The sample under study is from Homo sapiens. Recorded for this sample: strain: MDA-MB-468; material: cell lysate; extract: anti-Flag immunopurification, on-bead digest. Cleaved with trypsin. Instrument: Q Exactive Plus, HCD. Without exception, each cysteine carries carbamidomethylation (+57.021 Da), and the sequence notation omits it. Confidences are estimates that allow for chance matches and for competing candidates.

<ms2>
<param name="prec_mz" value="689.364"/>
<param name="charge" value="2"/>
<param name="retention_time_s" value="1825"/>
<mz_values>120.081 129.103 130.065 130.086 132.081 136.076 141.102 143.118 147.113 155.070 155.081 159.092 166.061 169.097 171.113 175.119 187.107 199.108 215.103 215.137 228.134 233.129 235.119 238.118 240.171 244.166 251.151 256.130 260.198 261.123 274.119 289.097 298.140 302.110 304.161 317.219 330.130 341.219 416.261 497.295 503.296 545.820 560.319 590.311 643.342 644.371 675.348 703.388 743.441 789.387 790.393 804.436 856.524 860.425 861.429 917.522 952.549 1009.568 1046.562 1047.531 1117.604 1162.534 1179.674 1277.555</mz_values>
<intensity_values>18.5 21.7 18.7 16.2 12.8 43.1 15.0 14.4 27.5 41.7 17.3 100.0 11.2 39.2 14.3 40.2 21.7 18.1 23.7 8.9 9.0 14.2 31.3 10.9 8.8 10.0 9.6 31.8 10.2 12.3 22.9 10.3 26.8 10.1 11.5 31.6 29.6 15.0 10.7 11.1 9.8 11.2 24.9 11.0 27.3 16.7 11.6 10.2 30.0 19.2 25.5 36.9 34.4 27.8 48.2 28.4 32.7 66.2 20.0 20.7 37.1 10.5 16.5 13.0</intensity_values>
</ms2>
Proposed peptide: YPAEITLTWQR
Conf.: very strong
Modified residues: none; Calculated monoisotopic mass: 1376.7089 Da; Explained intensity: 27%; Backbone bonds with an ion: 7 of 10; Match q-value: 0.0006; Termini: one end was not made by the enzyme; Residues the ladder does not order: Y1-P2, T8-Q10
Assignments: 136.076 imm Y, 159.092 imm W, 175.119 y1, 233.129 a2, 261.123 b2, 298.140 int(PAE), 304.161 a3, 590.311 y4, 703.388 y5, 804.436 y6, 917.522 y7, 1046.562 y8, 1117.604 y9